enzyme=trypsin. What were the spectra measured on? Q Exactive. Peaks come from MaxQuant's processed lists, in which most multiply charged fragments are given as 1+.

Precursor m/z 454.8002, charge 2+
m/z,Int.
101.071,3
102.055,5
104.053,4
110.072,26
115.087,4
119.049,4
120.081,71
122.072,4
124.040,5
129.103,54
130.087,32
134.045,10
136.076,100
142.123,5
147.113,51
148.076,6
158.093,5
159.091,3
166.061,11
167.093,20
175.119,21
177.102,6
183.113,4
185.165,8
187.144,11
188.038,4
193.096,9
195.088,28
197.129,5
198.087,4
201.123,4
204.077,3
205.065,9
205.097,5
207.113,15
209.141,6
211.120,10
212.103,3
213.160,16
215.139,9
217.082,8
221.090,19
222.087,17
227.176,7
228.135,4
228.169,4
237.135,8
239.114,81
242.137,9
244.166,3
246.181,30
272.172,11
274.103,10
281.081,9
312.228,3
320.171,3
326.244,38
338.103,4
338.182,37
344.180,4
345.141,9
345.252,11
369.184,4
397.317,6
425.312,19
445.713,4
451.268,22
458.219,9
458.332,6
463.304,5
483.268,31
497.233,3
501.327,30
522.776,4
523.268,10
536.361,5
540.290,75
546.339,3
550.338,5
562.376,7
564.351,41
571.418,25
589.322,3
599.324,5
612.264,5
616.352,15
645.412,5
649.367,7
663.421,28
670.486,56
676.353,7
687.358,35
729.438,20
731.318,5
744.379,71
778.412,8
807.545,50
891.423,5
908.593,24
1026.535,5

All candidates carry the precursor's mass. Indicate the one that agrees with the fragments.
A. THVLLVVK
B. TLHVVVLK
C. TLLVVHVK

Select A (THVLLVVK).

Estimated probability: 99%
Marked peaks:
147.11  y1
246.18  y2
345.25  y3
458.33  y4
571.42  y5
670.49  y6
807.55  y7
239.11  b2
338.18  b3
451.27  b4
564.35  b5
663.42  b6
129.10  y1-H2O
130.09  y1-NH3
228.17  y2-H2O
320.17  b3-H2O
546.34  b5-H2O
645.41  b6-H2O
211.12  a2
908.59  precursor
312.23  int. LVV
326.24  int. VLL
425.31  int. VLLV
463.30  int. HVLL
110.07  immonium H